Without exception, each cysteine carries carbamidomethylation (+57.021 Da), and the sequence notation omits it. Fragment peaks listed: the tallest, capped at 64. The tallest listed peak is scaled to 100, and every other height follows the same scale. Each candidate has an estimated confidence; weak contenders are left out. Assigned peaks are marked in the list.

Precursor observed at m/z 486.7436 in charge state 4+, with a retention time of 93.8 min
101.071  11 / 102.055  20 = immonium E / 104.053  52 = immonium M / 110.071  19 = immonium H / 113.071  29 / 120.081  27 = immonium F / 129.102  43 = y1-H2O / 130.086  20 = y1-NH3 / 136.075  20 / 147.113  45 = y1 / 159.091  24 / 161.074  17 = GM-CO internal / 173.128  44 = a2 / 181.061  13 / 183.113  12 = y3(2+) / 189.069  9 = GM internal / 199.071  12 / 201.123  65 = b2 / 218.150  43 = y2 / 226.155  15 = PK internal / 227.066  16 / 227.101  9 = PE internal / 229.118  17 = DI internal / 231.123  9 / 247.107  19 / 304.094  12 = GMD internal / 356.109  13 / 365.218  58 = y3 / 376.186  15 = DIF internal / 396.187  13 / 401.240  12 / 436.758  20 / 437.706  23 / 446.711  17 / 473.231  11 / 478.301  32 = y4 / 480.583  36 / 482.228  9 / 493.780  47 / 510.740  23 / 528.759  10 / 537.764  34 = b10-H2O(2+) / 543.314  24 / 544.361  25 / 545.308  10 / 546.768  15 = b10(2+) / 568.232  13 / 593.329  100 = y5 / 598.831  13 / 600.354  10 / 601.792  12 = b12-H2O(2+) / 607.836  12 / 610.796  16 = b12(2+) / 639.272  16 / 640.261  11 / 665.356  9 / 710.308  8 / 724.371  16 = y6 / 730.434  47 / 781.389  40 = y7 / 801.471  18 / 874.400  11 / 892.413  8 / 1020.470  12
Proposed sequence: LSPKHPESN[+0.9840]TAGMDIFAK 90%
Modifications: deamidation on N9; Formula: C85H134N22O28S; Mass error: -0.3 ppm; Share of listed intensity explained: 56%; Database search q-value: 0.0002; Protein match: Chloride intracellular channel protein 4 (CLIC4, Q9Y696); Location: 107-124; Order taken from the database: L1-S2, P3-T10

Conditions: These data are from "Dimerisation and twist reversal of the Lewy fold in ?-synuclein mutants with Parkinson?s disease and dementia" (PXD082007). Sample: Homo sapiens. Conditions of this sample: material: brain; extract: sarkosyl-insoluble fraction; clinical group: Parkinson's disease; method: label-free LC-MS/MS, Q Exactive Plus. Cleavage enzyme: trypsin. The technique used to fragment the peptides was HCD.